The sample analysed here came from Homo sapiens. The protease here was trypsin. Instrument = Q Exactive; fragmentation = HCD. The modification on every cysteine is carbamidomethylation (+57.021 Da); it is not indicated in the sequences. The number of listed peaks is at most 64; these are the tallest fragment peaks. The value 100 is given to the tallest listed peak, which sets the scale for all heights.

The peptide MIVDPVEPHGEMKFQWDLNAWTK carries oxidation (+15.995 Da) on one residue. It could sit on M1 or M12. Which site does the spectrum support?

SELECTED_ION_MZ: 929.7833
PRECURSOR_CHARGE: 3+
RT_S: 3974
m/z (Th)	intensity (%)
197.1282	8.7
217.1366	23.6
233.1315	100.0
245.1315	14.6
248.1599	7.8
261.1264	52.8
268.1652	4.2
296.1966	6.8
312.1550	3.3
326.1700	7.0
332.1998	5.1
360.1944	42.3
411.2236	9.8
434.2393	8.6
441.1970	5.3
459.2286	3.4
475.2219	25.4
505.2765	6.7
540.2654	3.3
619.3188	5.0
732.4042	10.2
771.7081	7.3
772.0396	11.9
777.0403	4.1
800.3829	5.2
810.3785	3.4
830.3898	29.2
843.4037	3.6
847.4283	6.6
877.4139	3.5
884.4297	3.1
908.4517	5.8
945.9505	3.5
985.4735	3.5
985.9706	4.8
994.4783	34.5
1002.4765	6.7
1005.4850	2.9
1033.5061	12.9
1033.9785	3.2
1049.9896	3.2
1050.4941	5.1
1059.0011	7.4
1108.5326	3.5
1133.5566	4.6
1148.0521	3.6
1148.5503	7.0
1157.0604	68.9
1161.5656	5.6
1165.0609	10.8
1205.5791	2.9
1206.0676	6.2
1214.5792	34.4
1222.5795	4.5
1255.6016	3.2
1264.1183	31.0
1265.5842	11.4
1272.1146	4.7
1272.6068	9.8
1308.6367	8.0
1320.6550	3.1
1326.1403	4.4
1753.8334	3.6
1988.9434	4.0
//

The observation of b2 at 261.1264, b3 at 360.1944 and y19 2+ at 1157.0604 is consistent with M1 and inconsistent with M12. The residue carrying it is M1: M(ox)IVDPVEPHGEMKFQWDLNAWTK.

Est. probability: 99%
Assignments: a2 at 233.1315, y19 2+ at 1157.0604, b2 at 261.1264, b3 at 360.1944, y16 2+ at 994.4783, y20 2+ at 1214.5792, b4 at 475.2219, y8 at 1033.5061, y6 at 732.4042, b4-CH4SO at 411.2236, b2-CH4SO at 197.1282, y3 at 434.2393, y10 at 1308.6367, y2 at 248.1599, y17 2+ at 1059.0011, int(PVE) at 326.1700, y19-NH3 2+ at 1148.5503, b3-CH4SO at 296.1966, y4 at 505.2765, y7 at 847.4283, y20-NH3 2+ at 1206.0676, p-CH4SO 3+ at 908.4517, y9 at 1161.5656, int(DPVE) at 441.1970, b7 at 800.3829, a3 at 332.1998, y17-NH3 2+ at 1050.4941, y5 at 619.3188, y16-NH3 2+ at 985.9706, y14 at 1753.8334, y19-H2O 2+ at 1148.0521, y16-H2O 2+ at 985.4735, y18 2+ at 1108.5326, y14 2+ at 877.4139, y15 2+ at 945.9505, int(VDP) at 312.1550, y21-NH3 2+ at 1255.6016, y17-H2O 2+ at 1049.9896, y22 2+ at 1320.6550